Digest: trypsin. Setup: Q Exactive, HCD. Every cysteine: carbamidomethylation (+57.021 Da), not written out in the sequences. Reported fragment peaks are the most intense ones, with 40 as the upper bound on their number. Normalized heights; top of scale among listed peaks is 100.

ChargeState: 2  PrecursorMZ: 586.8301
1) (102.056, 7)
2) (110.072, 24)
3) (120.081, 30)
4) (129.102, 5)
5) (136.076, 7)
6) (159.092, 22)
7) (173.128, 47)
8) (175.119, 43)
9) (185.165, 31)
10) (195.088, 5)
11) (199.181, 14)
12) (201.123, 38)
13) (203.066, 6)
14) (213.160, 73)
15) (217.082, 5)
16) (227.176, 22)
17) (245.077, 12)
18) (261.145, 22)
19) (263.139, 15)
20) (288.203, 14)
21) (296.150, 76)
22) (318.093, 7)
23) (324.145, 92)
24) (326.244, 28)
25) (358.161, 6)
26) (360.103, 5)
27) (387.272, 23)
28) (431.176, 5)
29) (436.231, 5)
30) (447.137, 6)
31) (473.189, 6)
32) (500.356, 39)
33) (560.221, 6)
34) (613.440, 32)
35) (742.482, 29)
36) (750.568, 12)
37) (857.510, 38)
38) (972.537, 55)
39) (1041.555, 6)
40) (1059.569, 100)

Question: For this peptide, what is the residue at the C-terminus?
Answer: R = arginine.

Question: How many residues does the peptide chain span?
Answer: Residues: 10.

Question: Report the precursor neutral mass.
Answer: Computed: 1171.646 Da. Method: (m/z − 1.00728) × 2.

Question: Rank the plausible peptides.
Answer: ISDDELIVIR
Conf.: very strong

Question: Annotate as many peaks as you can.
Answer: 1059.569 y9+ | 213.160 int IV | 972.537 y8+ | 173.128 a2+ | 175.119 y1+ | 500.356 y4+ | 201.123 b2+ | 857.510 y7+ | 613.440 y5+ | 185.165 int IV-CO | 742.482 y6+ | 326.244 int LIV | 387.272 y3+ | 227.176 int LI | 199.181 int LI-CO | 288.203 y2+ | 245.077 int DE | 102.056 Imm-E | 318.093 int SDD | 560.221 b5+ | 358.161 int DEL | 473.189 int DDEL | 1041.555 y9-H2O+ | 447.137 int SDDE | 203.066 int SD | 431.176 b4+ | 217.082 int DE-CO | 360.103 int DDE

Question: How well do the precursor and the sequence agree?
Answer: Referenced to the computed m/z of 586.8297, the error is +0.7 ppm.

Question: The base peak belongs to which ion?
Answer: The peak at m/z 1059.569 is assigned to y9+, which represents the last 9 residues (SDDELIVIR), charge 1+.

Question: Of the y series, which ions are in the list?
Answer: y1, y2, y3, y4, y5, y6, y7, y8 and y9.

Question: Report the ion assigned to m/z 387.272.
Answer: Identity of m/z 387.272: y3+ - the last 3 residues (VIR), charge 1+.